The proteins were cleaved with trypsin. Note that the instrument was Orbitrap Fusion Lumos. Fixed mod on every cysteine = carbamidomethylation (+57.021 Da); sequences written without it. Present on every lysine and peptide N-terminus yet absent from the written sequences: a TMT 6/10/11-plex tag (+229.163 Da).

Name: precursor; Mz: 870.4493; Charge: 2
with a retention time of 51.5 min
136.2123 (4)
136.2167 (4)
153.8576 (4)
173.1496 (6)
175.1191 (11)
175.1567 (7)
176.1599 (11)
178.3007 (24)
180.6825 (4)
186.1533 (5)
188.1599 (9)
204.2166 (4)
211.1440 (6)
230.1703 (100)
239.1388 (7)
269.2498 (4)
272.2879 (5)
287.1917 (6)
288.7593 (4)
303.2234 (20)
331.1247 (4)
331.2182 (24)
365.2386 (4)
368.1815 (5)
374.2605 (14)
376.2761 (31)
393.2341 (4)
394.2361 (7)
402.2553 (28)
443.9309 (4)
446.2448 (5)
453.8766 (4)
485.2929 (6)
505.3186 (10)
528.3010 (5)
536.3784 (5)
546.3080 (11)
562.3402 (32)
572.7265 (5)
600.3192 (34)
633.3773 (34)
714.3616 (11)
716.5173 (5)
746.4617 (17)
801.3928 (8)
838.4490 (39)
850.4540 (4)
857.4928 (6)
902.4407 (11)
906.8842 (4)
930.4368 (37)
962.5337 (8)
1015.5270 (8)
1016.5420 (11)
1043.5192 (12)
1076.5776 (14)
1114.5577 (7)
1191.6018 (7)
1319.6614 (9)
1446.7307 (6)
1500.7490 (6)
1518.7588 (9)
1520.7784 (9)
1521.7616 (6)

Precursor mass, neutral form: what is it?
1738.884 Da, where the mass equals 2 times (m/z − 1.00728).

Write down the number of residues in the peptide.
Residues: 12.

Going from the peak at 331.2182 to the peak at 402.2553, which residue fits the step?
The residue mass of alanine (A) is 71.0371, which matches the gap of 71.0371.

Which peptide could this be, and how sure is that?
TAM[Oxidation]DNSEIAGEK, probability 99%

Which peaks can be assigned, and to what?
tag ion (230.1703), a1 (303.2234), int NSE (331.1247), b1 (331.2182), a2 (374.2605), y1 (376.2761), b2 (402.2553), b3-CH4SO (485.2929), y2 (505.3186), y3 (562.3402), b4-CH4SO (600.3192), y4 (633.3773), b5-CH4SO (714.3616), y5 (746.4617), b6-CH4SO (801.3928), precursor-CH4SO 2+ (838.4490), y6-H2O (857.4928), b7-CH4SO (930.4368), y7 (962.5337), b8-CH4SO (1043.5192), y8 (1076.5776), b9-CH4SO (1114.5577), y9 (1191.6018)

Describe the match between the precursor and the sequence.
Error +1.6 ppm vs. calculated m/z 870.4479.

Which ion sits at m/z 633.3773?
Peak at m/z 633.3773, assigned y4: the last 4 residues (AGEK), charge 1+.

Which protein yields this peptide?
MICOS complex subunit Mic60 (Immt, Q8CAQ8), residues 257 to 268.